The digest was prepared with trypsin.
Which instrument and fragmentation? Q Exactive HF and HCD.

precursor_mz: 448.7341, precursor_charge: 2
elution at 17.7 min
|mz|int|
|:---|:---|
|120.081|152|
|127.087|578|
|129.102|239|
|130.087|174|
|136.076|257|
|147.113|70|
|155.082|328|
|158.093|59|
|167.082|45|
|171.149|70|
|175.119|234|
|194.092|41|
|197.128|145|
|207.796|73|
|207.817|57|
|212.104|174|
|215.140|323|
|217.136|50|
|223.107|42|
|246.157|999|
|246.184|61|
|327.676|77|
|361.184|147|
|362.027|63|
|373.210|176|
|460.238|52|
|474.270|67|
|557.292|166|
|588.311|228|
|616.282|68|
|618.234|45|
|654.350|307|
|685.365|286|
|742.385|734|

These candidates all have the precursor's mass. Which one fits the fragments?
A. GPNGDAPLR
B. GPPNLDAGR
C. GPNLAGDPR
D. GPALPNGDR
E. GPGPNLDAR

E. The b and y ion matches total 3 for A, 3 for B, 3 for C, 3 for D and 9 for E.

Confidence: 99%
Peak labels: 127.09 (a2), 155.08 (b2), 158.09 (y1-NH3), 175.12 (y1), 194.09 (b3-H2O), 212.10 (b3), 246.16 (y2), 361.18 (y3), 474.27 (y4), 588.31 (y5), 685.37 (y6), 742.39 (y7)